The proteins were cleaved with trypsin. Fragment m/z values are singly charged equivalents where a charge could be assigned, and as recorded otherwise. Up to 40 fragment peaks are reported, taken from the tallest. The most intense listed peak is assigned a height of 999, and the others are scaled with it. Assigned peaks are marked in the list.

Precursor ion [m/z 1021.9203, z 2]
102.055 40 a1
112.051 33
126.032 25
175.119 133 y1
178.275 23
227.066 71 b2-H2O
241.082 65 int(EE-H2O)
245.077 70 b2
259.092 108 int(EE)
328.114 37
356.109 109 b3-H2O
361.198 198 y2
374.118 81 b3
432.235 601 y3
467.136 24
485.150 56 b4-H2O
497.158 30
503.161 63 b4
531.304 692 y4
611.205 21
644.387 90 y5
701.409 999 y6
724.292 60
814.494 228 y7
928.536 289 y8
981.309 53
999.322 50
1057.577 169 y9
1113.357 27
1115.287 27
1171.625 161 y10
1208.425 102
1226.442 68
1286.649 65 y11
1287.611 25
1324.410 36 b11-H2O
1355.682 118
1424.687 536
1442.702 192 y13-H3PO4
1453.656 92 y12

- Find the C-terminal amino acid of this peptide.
  The residue is arginine (R).

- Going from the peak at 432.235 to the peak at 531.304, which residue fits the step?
  Here the gap is 99.069, a match for valine (V) with its residue mass of 99.068.

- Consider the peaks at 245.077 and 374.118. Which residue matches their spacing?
  The gap amounts to 129.041; the matching residue is glutamate (E) at residue mass 129.043.

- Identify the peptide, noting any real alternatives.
  1. EDEESS[+79.9663]DNENIGIVAWR [very likely]

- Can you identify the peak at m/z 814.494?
  At m/z 814.494 the ion is y7, which denotes the last 7 residues (IGIVAWR), charge 1+.

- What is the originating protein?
  Uncharacterized protein (A0A913XSG7), residues 364 to 380.